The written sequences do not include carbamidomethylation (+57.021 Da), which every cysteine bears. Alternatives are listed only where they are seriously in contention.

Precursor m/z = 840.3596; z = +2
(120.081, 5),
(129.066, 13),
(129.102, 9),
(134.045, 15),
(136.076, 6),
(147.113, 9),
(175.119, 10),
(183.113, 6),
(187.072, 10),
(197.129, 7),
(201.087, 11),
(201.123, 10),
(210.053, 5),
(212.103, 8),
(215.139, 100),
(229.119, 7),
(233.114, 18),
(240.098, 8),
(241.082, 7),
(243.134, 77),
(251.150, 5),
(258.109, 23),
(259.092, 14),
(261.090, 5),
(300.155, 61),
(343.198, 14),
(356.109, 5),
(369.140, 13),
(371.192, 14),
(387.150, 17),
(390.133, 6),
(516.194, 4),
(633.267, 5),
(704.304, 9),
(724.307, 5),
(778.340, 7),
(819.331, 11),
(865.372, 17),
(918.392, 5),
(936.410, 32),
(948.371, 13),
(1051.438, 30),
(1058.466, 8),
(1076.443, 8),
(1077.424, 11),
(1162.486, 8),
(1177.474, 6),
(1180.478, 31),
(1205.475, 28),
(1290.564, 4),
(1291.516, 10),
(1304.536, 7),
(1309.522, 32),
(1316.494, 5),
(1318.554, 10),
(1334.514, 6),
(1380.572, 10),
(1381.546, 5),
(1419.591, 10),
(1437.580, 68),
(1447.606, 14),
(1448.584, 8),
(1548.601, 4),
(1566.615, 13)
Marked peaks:
134.045 y1 +D
233.114 y2 +V
778.340 y6
865.372 y7 +S
936.410 y8 +A
1051.438 y9 +D
1180.478 y10 +E
1309.522 y11 +E
1437.580 y13 +GA
1566.615 y14 +E
243.134 b2 +IE
300.155 b3 +G
371.192 b4 +A
1058.466 b10
1318.554 b12 +ME
1447.606 b13 +E
724.307 b13 2+
918.392 y8-H2O
1291.516 y11-H2O
1548.601 y14-H2O
215.139 a2
343.198 a4
1290.564 a12
129.066 GA internal
187.072 EG internal
201.087 AE internal
201.123 EV-CO internal
229.119 EV internal
240.098 EGA-H2O internal
241.082 EE-H2O internal
258.109 EGA internal
259.092 EE internal
261.090 ME internal
387.150 EGAE internal
390.133 MEE internal
Peptide call: IEGAEEDASRMEEVD
How sure: almost certain
Competing matches: none found
Modifications: none | Theoretical neutral mass: 1678.6992 Da | Cleavages seen: 13 of 14 | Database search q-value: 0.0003 | Taxon: Caenorhabditis elegans | Precursor neutral mass: 1678.705 Da | Stretches of unproven order: M11-E12

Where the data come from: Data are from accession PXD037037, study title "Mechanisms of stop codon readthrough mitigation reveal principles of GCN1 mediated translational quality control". Organisms in this study: Caenorhabditis elegans and Homo sapiens. Digest: trypsin. Data were collected with HCD fragmentation on Q Exactive HF.